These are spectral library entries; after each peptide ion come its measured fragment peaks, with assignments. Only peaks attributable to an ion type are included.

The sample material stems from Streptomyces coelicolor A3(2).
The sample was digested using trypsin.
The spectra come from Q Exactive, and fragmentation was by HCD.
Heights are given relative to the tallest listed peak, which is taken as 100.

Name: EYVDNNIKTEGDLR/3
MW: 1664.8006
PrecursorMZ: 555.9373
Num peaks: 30
102.05 3 a1
112.09 3 imm R-NH3
136.07 57 imm Y
158.09 6 y1-NH3
175.12 23 y1
187.11 1 internal VD-CO
215.10 3 internal VD
229.09 8 internal NN
230.08 19 internal DN
265.12 25 a2
270.19 1 y2-H2O
271.17 7 y2-NH3
275.10 3 b2-H2O
288.20 100 y2
293.11 4 b2
342.17 1 internal NNI
344.12 12 internal DNN
409.72 3 y7²⁺
443.18 5 internal VDNN
457.20 2 internal DNNI
460.25 10 y4
580.30 5 y10²⁺
589.29 7 y5
629.30 3 y11-NH3²⁺
637.81 9 y11²⁺
687.35 5 y12²⁺
690.34 34 y6
818.43 29 y7
931.52 6 y8
1045.56 1 y9
Estimated confidence: 0.99

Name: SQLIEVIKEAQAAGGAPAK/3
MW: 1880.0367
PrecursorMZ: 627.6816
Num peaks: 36
101.07 4 imm Q
102.05 3 imm E
129.10 89 y1-H2O
130.09 18 y1-NH3
141.10 11 internal AP-CO
147.11 28 y1
169.10 12 internal AP
186.09 3 internal AGG
199.07 12 b2-NH3
199.18 18 internal LI-CO
200.10 4 internal AQ
201.12 13 y2-NH3
215.14 12 internal IE-CO
216.10 100 b2
218.15 13 y2
227.17 12 internal LI
229.12 9 internal EV
240.13 4 internal APA
242.18 12 internal IK
243.13 23 internal IE
312.15 7 b3-NH3
315.20 51 y3
329.18 30 b3
342.20 15 internal IEV
356.21 11 internal LIE
386.24 3 y4
455.28 7 internal LIEV
500.28 18 y6
549.80 3 y12²⁺
571.31 12 b5
642.35 13 y8
670.37 3 b6
770.41 3 y9
841.45 11 y10
970.49 16 y11
1098.59 14 y12
Estimated confidence: 0.99

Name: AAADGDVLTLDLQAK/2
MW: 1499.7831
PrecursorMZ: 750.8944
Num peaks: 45
101.07 10 imm Q
115.09 67 a2
129.10 65 y1-H2O
130.09 9 y1-NH3
143.08 100 b2
147.11 20 y1
159.08 12 internal AD-CO
173.05 13 internal DG
185.16 12 internal VL-CO
187.07 23 internal AD
187.14 17 internal LT-CO
197.13 13 internal LT-H2O
200.14 8 y2-H2O
201.12 17 y2-NH3
213.16 12 internal VL
214.12 20 b3
215.14 16 internal LT
218.15 22 y2
229.12 12 internal LD
242.15 15 internal LQ
244.09 26 internal ADG
258.11 16 internal AAD
272.12 12 internal GDV
288.08 40 internal DGD
315.13 9 internal AADG
328.19 21 y3-H2O
329.14 13 b4
329.18 21 y3-NH3
330.16 27 internal TLD
346.21 16 y3
357.18 18 internal DLQ
359.12 40 internal ADGD
387.15 5 internal DGDV
443.25 21 internal LTLD
459.29 33 y4
483.18 9 b6-H2O
501.19 12 b6
574.32 34 y5
687.40 26 y6
788.44 71 y7
901.53 81 y8
1000.60 24 y9
1115.62 6 y10
1172.64 11 y11
1287.66 10 y12
Estimated confidence: 0.99